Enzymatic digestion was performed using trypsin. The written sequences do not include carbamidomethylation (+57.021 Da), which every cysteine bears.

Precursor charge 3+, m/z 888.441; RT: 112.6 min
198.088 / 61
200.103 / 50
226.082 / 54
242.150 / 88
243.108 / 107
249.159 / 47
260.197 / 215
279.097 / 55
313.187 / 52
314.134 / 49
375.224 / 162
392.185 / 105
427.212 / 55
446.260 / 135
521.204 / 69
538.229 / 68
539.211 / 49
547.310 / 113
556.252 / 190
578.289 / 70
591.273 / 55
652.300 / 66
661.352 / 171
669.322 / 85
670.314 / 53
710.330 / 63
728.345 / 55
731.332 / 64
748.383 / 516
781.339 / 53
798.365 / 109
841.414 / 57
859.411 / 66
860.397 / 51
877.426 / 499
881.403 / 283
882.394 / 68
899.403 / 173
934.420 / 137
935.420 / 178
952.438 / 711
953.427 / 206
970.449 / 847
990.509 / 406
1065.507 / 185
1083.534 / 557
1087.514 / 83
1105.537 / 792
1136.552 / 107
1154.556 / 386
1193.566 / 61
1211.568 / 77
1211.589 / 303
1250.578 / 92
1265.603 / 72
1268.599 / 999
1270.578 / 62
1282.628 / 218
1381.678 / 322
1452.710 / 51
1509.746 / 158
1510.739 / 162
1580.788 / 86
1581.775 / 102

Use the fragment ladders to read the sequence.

Since the precursor at m/z 888.441 has charge 3+, its neutral mass is 2662.301 Da.

y ladder as read from the C-terminus, with water plus a proton (19.018) as the base:
y2 260.197: +241.179 = perhaps K + L/I (order unknown)
y3 375.224: +115.027 = D
y4 446.260: +71.036 = A
y5 547.310: +101.050 = T
y6 661.352: +114.042 = N
y7 748.383: +87.031 = S
y8 877.426: +129.043 = E
y9 990.509: +113.083 = L/I
y10 1105.537: +115.028 = D
y11 1268.599: +163.062 = Y
y12 1381.678: +113.079 = L/I
y13 1452.710: +71.032 = A
y14 1509.746: +57.036 = G
y15 1580.788: +71.042 = A
What is left from the last y ion to MH+: 1082.52 = a stretch that the mass alone does not identify

b-ion ladder, read starting at the N-terminus, from a single proton (1.007):
b2 243.108: +242.101 = perhaps N + Q (order unknown)
b? 669.322: +426.214 = a stretch that the mass alone does not identify
b? 798.365: +129.043 = E
b? 899.403: +101.038 = T
b? 970.449: +71.046 = A
b? 1083.534: +113.085 = L/I
b? 1154.556: +71.022 = A
b? 1211.589: +57.033 = G
b? 1282.628: +71.039 = A

Sequence with mass gaps: {242.101}{426.214}ETALAGALYDLESNTAD{241.179}. L is written for L/I.

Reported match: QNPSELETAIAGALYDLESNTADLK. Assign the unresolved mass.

Gap 242.101 -> QN (242.102)
Gap 426.214 -> PSEL (426.211)
Gap 241.179 -> LK (241.179)
Its calculated mass is 2662.297 Da, and the precursor gives 2662.301.

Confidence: very high, 99%
Identified fragments: 260.197 -> y2, 375.224 -> y3, 446.260 -> y4, 547.310 -> y5, 661.352 -> y6, 748.383 -> y7, 877.426 -> y8, 990.509 -> y9, 1105.537 -> y10, 1268.599 -> y11, 1381.678 -> y12, 1452.710 -> y13, 1509.746 -> y14, 1580.788 -> y15, 243.108 -> b2, 669.322 -> b6, 798.365 -> b7, 899.403 -> b8, 970.449 -> b9, 1083.534 -> b10, 1154.556 -> b11, 1211.589 -> b12, 1282.628 -> b13, 859.411 -> y8-H2O, 860.397 -> y8-NH3, 1087.514 -> y10-H2O, 1250.578 -> y11-H2O, 226.082 -> b2-NH3, 538.229 -> b5-H2O, 539.211 -> b5-NH3, 652.300 -> b6-NH3, 781.339 -> b7-NH3, 881.403 -> b8-H2O, 882.394 -> b8-NH3, 952.438 -> b9-H2O, 953.427 -> b9-NH3, 1065.507 -> b10-H2O, 1136.552 -> b11-H2O, 1193.566 -> b12-H2O, 1265.603 -> b13-NH3, 200.103 -> internal AGA, 242.150 -> internal IAG, 279.097 -> internal YD, 313.187 -> internal AIAG, 314.134 -> internal PSE, 392.185 -> internal LYD, 1510.739 -> y14 13C